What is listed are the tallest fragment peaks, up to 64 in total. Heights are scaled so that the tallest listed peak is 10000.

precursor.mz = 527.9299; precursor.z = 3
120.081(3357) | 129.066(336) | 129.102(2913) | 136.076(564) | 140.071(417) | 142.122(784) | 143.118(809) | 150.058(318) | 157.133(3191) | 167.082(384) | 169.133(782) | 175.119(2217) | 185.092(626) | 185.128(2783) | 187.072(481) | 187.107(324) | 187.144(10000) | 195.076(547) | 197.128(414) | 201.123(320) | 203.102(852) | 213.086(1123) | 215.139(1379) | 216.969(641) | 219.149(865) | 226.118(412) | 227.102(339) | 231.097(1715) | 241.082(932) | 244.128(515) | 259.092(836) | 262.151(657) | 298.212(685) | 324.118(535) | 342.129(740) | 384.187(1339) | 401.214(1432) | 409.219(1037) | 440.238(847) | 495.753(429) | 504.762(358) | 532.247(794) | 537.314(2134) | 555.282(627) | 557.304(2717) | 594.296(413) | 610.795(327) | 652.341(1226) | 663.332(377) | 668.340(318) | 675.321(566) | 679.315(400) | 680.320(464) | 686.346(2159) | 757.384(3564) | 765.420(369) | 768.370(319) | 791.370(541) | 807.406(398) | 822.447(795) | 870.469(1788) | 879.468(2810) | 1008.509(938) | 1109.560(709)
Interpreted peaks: immonium F at 120.081; y1 at 175.119; internal EG at 187.072; a2 at 187.144; b2-18 at 197.128; internal ET-28 at 203.102; internal ET-18 at 213.086; b2 at 215.139; internal ET at 231.097; internal EE-18 at 241.082; internal DK at 244.128; internal EE at 259.092; y2 at 262.151; y3 at 409.219; y8^2 at 440.238; y9-18^2 at 495.753; y9^2 at 504.762; y4 at 537.314; y10^2 at 555.282; y11-18^2 at 610.795; y5 at 652.341; y12-18^2 at 675.321; y6 at 765.420; y7 at 822.447; y8 at 879.468; y9 at 1008.509; y10 at 1109.560
Peptide: TIEETEGGLDKFSR
Reliability: very high, 99%
Chemical formula: C67H108N18O26
Theoretical neutral mass: 1580.7682 Da
Bonds covered: 11 of 13
Protein: 1,4-alpha-glucan-branching enzyme (AA0117_g4726, A0A177DE91)
Residues: 53-66
Observed mass: 1580.768 Da
Residues the ladder does not order: T1-I2

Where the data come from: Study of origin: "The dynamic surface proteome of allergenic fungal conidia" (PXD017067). Experimental condition: organism: Alternaria alternata; material: resting conidia. enzyme=trypsin. Instrument for these spectra: Q Exactive.